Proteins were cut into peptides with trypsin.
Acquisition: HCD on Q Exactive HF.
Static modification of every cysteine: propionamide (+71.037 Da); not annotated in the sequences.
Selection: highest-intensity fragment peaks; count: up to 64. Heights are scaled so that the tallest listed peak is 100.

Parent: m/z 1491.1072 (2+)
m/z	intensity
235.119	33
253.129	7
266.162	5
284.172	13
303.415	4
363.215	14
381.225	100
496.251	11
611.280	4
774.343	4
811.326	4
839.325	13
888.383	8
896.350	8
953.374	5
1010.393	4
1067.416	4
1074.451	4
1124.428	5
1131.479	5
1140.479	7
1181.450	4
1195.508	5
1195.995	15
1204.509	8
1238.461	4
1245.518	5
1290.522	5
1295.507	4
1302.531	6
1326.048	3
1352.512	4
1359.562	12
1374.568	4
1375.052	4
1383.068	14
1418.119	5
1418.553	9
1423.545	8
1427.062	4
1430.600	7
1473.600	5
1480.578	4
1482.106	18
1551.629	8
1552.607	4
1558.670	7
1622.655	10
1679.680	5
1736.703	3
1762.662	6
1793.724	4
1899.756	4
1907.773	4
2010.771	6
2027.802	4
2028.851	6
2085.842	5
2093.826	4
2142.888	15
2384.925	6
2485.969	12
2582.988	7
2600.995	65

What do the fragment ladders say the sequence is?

The neutral mass of the precursor (m/z 1491.1072, 2+) is 2980.200 Da.

y ions: C-terminus first, starting mass water plus a proton (19.018):
y2 284.172: +265.154 = maybe H + K; order not shown
y3 381.225: +97.053 = P
y4 496.251: +115.026 = D
y5 611.280: +115.029 = D
y6 774.343: +163.063 = Y
y7 888.383: +114.040 = N
y(n) 1074.451: +186.068 = maybe W, or A + D, or E + G; order not shown
y(n) 1131.479: +57.028 = G
y(n) 1245.518: +114.039 = perhaps N, or G + G
y(n) 1302.531: +57.013 = G
y(n) 1359.562: +57.031 = G
y(n) 1430.600: +71.038 = A
y(n) 1558.670: +128.070 = maybe Q, or A + G; order not shown
y(n) 2028.851: +470.181 = a gap of unknown composition
y(n) 2142.888: +114.037 = perhaps N, or G + G
Going from the last y ion to the whole peptide (MH+): 838.32 = a gap of unknown composition

In the b series, reading runs from the N-terminus and begins at a proton (1.007):
b(n) 839.325: +838.318 = a gap of unknown composition
b(n) 896.350: +57.025 = G
b(n) 953.374: +57.024 = G
b(n) 1010.393: +57.019 = G
b(n) 1067.416: +57.023 = G
b(n) 1124.428: +57.012 = G
b(n) 1181.450: +57.022 = G
b(n) 1238.461: +57.011 = G
b(n) 1352.512: +114.051 = perhaps N, or G + G
b(n) 1423.545: +71.033 = A
b(n) 1480.578: +57.033 = G
b(n) 1551.629: +71.051 = A
b(n) 1622.655: +71.026 = A
b(n) 1679.680: +57.025 = G
b(n) 1736.703: +57.023 = G
b(n) 1793.724: +57.021 = G
b(n) 1907.773: +114.049 = perhaps N, or G + G
b(n) 2093.826: +186.053 = maybe A + D, or E + G; order not shown
b(n) 2485.969: +392.143 = a gap of unknown composition
b(n) 2600.995: +115.026 = D
Step from the final b ion to the whole peptide (MH+ - H2O): 362.20 = a gap of unknown composition

From b 1793.724, y 1131.479 and the neutral mass: 57.01 = G

Sequence with mass gaps: {838.318}GGGGGGG{114.051}AGAAGGGGG{186.053}NYDDP{265.154}.

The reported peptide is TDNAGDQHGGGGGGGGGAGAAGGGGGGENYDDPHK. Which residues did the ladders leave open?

838.318: TDNAGDQH, 838.321 by calculation
114.051: GG, 114.043 by calculation
186.053: GE, 186.064 by calculation
265.154: HK, 265.154 by calculation
The peptide's calculated mass is 2980.195 Da.

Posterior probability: 99%
Labelled peaks: 235.119: PH internal | 266.162: y2-H2O | 284.172: y2 | 363.215: y3-H2O | 381.225: y3 | 496.251: y4 | 611.280: y5 | 774.343: y6 | 839.325: b8 | 888.383: y7 | 896.350: b9 | 953.374: b10 | 1010.393: b11 | 1067.416: b12 | 1074.451: y9 | 1124.428: b13 | 1131.479: y10 | 1140.479: y28++ | 1181.450: b14 | 1195.508: y29-H2O++ | 1195.995: y29-NH3++ | 1204.509: y29++ | 1238.461: b15 | 1245.518: y12 | 1290.522: y31++ | 1295.507: b16 | 1302.531: y13 | 1326.048: y32++ | 1352.512: b17 | 1359.562: y14 | 1374.568: y33-NH3++ | 1383.068: y33++ | 1423.545: b18 | 1430.600: y15 | 1480.578: b19 | 1482.106: precursor-H2O++ | 1551.629: b20 | 1558.670: y17 | 1622.655: b21 | 1679.680: b22 | 1736.703: b23 | 1793.724: b24 | 1907.773: b26 | 2028.851: y25 | 2085.842: y26 | 2093.826: b28 | 2142.888: y27 | 2485.969: b31 | 2582.988: b32-H2O | 2600.995: b32